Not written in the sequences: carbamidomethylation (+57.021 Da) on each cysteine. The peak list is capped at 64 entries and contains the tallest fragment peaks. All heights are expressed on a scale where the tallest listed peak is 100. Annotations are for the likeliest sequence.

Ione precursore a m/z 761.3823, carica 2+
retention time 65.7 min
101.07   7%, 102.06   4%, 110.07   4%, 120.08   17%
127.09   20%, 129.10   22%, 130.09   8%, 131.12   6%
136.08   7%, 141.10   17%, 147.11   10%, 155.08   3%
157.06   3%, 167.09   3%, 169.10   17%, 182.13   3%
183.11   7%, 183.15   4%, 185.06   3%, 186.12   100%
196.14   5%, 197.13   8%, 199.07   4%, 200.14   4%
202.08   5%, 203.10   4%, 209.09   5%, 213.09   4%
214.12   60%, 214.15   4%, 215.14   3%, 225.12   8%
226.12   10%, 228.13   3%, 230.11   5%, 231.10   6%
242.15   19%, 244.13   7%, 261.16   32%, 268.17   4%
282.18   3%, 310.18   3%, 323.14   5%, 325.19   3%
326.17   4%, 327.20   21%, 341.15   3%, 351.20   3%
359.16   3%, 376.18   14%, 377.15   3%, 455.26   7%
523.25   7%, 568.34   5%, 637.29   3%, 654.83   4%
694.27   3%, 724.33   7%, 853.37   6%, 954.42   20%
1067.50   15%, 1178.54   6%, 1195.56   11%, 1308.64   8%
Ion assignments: 147.11 -> y1 +K; 261.16 -> y2 +N; 376.18 -> y3 +N(deam); 523.25 -> y4 +F; 637.29 -> y5 +N; 724.33 -> y6 +S; 853.37 -> y7 +E; 954.42 -> y8 +T; 1067.50 -> y9 +L; 1195.56 -> y10 +Q; 1308.64 -> y11 +I; 654.83 -> y11²⁺; 214.12 -> b2 +NV; 327.20 -> b3 +I; 455.26 -> b4 +Q; 568.34 -> b5 +L; 129.10 -> y1-H2O; 130.09 -> y1-NH3; 244.13 -> y2-NH3; 359.16 -> y3-NH3; 1178.54 -> y10-NH3; 310.18 -> b3-NH3; 186.12 -> a2; 197.13 -> int(LT-H2O); 202.08 -> int(SN); 203.10 -> int(TE-CO); 213.09 -> int(TE-H2O); 214.15 -> int(IQ-CO); 215.14 -> int(LT); 231.10 -> int(TE); 242.15 -> int(IQ); 377.15 -> int(NFN(deam)); 101.07 -> imm(Q); 102.06 -> imm(E); 120.08 -> imm(F)
Candidate: NVIQLTESNFN(deam)NK (near certain, 98%)
Modifications: deamidation on N11 | Monoisotopic mass: 1520.7471 Da | Mass error: +1.9 ppm | Bonds covered: 11 of 12 | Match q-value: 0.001 | From protein: Protein disulfide-isomerase A6 homolog (bma-pdi-6, A0A0H5S7C9) | Residues: 22-34 | Protein's organism: Brugia malayi | Neutral mass: 1520.750 Da

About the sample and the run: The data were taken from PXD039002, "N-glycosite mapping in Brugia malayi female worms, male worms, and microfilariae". The sample was sourced from Brugia malayi. Conditions of this sample: material: microfilariae; time: microfilariae; treatment: PNGase F deglycosylation in 18O water; extract: total tryptic peptides (no enrichment). Proteins were subjected to digestion with trypsin. Instrument: Q Exactive, HCD.